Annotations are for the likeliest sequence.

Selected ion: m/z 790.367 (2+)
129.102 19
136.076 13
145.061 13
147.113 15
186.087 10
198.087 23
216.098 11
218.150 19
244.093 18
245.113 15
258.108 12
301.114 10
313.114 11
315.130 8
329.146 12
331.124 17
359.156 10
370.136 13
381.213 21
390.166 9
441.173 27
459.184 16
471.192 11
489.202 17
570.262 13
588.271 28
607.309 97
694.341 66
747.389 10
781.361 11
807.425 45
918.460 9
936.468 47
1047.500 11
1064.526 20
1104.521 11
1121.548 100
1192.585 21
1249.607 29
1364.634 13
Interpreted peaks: y1 147.113, y2 218.150, y3 381.213, y5 607.309, y6 694.341, y7 807.425, y8 936.468, y9 1064.526, y10 1121.548, y11 1192.585, y12 1249.607, y13 1364.634, b2 145.061, b3 216.098, b4 331.124, b6 459.184, y1-18 129.102, y8-18 918.460, y9-17 1047.500, y10-17 1104.521, b3-18 198.087, b4-18 313.114, b5-18 370.136, b6-18 441.173, p-18^2 781.361, internal GQ 186.087, internal ADG 244.093, internal QE 258.108, internal DGAG 301.114, internal GQE 315.130, internal PEY 390.166, Imm-Y 136.076
Match: GSADGAGQELSPEYAK
Assignment confidence: 0.99
Modifications: none
Molecular formula: C66H102N18O27
Calculated mass: 1578.7162 Da
Intensity explained: 87%
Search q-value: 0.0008
Precursor neutral mass: 1578.719 Da
Cleavage: one end was not made by the enzyme
Stretches of unproven order: G1-S2, P12-E13

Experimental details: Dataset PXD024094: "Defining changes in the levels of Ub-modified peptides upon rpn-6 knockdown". Species sampled: Caenorhabditis elegans. Conditions of this sample: material: whole worms; genotype: wild type; time: day 5 of adulthood; extract: diGly (K-ε-GG) peptide enrichment; treatment: vector RNAi (control). The peptides result from digestion with trypsin. Mass spectrometer: Q Exactive HF. Fragmentation method: HCD.